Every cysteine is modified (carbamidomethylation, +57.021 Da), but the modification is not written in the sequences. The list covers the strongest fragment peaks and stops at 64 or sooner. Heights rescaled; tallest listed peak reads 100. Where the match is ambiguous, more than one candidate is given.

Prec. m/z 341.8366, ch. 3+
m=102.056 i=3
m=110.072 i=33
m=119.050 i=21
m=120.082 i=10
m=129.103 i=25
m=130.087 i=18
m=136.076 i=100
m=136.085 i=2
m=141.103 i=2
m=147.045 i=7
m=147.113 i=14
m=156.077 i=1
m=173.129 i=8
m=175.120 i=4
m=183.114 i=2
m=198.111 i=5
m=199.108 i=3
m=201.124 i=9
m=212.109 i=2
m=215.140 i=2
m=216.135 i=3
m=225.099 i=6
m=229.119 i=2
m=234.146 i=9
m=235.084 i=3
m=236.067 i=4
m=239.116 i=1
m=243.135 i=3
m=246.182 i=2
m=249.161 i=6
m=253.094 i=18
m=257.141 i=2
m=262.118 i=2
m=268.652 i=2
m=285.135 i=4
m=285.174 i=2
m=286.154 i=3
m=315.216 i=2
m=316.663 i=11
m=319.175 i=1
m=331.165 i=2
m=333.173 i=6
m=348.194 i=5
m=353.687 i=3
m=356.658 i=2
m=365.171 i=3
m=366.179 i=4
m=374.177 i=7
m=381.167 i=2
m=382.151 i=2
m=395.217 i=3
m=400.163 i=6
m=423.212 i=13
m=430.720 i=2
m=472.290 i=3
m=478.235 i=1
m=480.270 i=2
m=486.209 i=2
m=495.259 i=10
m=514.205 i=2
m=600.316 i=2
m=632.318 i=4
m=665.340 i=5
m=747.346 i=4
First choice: YIDHFNSK, 0.99
Theoretical neutral mass: 1022.4821 Da; Precursor mass error: +5.7 ppm; Share of listed intensity explained: 71%; Cleavages seen: 6 of 7; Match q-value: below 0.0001; Source protein: Dolichyl-diphosphooligosaccharide--protein glycosyltransferase subunit WBP1 (WBP1, A0A1D8PF22); Location: 147-154; Protein's organism: Candida albicans; Measured neutral mass: 1022.488 Da; Order not fixed by the main ion series: F5-N6
Labelled peaks: 136.076 imm. Y, 110.072 imm. H, 129.103 y1-18, 130.087 y1-17, 253.094 int. DH, 147.113 y1, 316.663 y5^2+, 495.259 y4, 120.082 imm. F, 201.124 int. ID-28, 234.146 y2, 374.177 y6^2+, 225.099 int. DH-28, 249.161 a2, 400.163 int. DHF, 747.346 y6, 366.179 int. IDH, 285.135 int. HF, 632.318 y5, 216.135 y2-18, 365.171 y6-18^2+, 257.141 int. HF-28, 262.118 int. FN, 331.165 y3-17, 514.205 int. DHFN, 229.119 int. ID, 430.720 y7^2+, 486.209 int. HFNS, 478.235 y4-17

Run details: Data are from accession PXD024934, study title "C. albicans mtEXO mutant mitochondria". Sample: Candida albicans. Experimental condition: material: isolated mitochondria; extract: FASP trypsin digest. Digestion of the proteins employed trypsin. Instrument: LTQ Orbitrap Elite (fragmentation by HCD).